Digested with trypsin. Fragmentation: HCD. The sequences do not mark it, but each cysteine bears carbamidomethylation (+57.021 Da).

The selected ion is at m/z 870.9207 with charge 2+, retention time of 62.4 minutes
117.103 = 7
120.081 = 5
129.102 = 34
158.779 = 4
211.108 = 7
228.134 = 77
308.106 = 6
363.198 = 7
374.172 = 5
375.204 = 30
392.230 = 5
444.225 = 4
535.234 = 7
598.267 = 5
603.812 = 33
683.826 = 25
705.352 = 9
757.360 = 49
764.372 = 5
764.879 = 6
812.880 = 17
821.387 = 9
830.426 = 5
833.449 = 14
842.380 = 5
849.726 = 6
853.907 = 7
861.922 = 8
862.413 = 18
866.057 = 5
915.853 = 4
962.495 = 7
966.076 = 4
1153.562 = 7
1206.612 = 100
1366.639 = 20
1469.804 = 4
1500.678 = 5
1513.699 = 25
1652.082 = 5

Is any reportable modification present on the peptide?
No, none to report.

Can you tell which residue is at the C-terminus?
Residue: arginine (R).

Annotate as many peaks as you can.
363.20 -> y3 +STR; 705.35 -> y6 +NVE; 833.45 -> y7 +K; 962.50 -> y8 +E; 1206.61 -> y10 +PF; 603.81 -> y10^2; 1366.64 -> y11 +C; 683.83 -> y11^2; 1513.70 -> y12 +F; 757.36 -> y12^2; 821.39 -> y13^2 +Q; 228.13 -> b2 +VQ; 375.20 -> b3 +F; 535.23 -> b4 +C; 812.88 -> y13-NH3^2; 211.11 -> b2-NH3; 861.92 -> precursor-H2O^2; 862.41 -> precursor-NH3^2; 308.11 -> int FC; 374.17 -> int PFE; 120.08 -> F immonium

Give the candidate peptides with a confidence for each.
1) VQFCPFEKNVESTR (confident, 99%)

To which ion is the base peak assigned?
m/z 1206.612 is due to y10, that is, the last 10 residues (PFEKNVESTR), charge 1+.